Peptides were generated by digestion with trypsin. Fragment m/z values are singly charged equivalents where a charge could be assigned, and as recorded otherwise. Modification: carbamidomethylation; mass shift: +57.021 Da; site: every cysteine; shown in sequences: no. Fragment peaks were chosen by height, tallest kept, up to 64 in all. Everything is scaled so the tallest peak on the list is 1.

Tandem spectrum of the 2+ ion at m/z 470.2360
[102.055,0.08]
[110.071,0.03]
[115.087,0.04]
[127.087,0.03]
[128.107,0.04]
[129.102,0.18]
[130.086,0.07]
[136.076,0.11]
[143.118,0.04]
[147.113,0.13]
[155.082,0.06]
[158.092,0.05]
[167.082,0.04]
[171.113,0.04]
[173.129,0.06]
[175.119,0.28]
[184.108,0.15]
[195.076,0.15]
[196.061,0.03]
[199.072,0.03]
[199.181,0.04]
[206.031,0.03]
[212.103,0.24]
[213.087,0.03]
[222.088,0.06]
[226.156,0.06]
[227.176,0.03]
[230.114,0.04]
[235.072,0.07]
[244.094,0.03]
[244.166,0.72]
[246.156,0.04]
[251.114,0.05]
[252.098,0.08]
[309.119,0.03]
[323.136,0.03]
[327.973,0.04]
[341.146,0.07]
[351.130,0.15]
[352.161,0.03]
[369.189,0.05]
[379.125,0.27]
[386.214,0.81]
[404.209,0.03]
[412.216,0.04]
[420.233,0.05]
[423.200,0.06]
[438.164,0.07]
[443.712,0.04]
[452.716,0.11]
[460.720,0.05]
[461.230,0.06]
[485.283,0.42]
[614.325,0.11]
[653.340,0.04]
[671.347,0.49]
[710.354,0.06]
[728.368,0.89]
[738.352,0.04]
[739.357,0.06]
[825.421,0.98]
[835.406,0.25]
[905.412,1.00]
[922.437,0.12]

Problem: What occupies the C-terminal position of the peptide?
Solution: Arginine, i.e. R.

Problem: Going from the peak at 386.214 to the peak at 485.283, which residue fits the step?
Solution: A difference of 99.069 is observed; it matches valine (V), residue mass 99.068.

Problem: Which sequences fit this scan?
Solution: NPGGEVPNR 99%

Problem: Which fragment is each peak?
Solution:
- 102.055: E immonium
- 127.087: int. PG-CO
- 155.082: int. PG
- 158.092: y1-NH3
- 175.119: y1
- 184.108: a2
- 195.076: b2-NH3
- 212.103: b2
- 244.094: int. GGE
- 251.114: b3-H2O
- 252.098: b3-NH3
- 309.119: b4-NH3
- 341.146: int. PGGE
- 369.189: y3-NH3
- 386.214: y3
- 404.209: y8-H2O 2+
- 438.164: b5-NH3
- 461.230: p-H2O 2+
- 485.283: y4
- 614.325: y5
- 653.340: y6-H2O
- 671.347: y6
- 710.354: y7-H2O
- 728.368: y7
- 825.421: y8

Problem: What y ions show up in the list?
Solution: y1, y3, y4, y5, y6, y7 and y8.